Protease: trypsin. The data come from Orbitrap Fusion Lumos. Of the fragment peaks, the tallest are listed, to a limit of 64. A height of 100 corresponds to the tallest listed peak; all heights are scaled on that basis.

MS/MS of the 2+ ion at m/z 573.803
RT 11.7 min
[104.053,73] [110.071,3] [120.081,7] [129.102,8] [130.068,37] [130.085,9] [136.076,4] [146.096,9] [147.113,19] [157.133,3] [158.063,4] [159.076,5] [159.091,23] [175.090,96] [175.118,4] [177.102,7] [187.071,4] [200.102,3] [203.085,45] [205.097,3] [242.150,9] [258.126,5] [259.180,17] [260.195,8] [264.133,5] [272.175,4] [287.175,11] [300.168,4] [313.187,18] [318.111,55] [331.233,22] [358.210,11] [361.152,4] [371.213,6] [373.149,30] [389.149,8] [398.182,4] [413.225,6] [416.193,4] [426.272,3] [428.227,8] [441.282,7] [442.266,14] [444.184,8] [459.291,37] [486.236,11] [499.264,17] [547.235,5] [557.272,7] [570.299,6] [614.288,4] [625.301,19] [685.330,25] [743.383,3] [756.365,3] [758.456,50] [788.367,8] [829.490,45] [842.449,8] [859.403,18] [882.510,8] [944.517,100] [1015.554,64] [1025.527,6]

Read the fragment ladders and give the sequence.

Since the precursor at m/z 573.803 has charge 2+, its neutral mass is 1145.591 Da.

In the y series, reading runs from the C-terminus and begins at water plus a proton (19.018):
y1 147.113: +128.095 = K
y2 260.195: +113.082 = L/I
y3 331.233: +71.038 = A
y4 459.291: +128.058 = Q
y6 758.456: +299.165 = possibly L/I + W (order not shown)
y7 829.490: +71.034 = A
y8 944.517: +115.027 = D
y9 1015.554: +71.037 = A
Spacing between the final y ion and MH+: 131.04 = M

The b ladder begins at 1.007 (a proton) and is read from the N-terminus:
b2 203.085: +202.078 = possibly A + M, or D + S, or T + T (order not shown)
b3 318.111: +115.026 = D
b4 389.149: +71.038 = A

Combined: MADA<299.165>QALK. These steps give only the mass of each gap. I and L are not distinguished.

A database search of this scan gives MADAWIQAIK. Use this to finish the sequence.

The gap of 299.165 is WI, calculated 299.163.
The peptide's calculated mass is 1145.590 Da.

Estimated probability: 99%
Peak annotations: 944.517 (y8); 175.090 (a2); 104.053 (imm(M)); 1015.554 (y9); 318.111 (b3); 758.456 (y6); 203.085 (b2); 829.490 (y7); 459.291 (y4); 373.149 (int. DAW); 159.091 (imm(W)); 331.233 (y3); 147.113 (y1); 313.187 (int. IQA); 499.264 (int. AWIQ); 442.266 (y4-NH3); 486.236 (int. DAWI); 130.085 (y1-NH3); 242.150 (int. IQ); 389.149 (b4); 129.102 (y1-H2O); 444.184 (int. ADAW); 260.195 (y2); 428.227 (int. WIQ); 441.282 (y4-H2O); 159.076 (int. AD-CO); 187.071 (int. AD); 361.152 (a4); 300.168 (int. WI); 272.175 (int. WI-CO); 200.102 (int. QA); 426.272 (int. IQAI)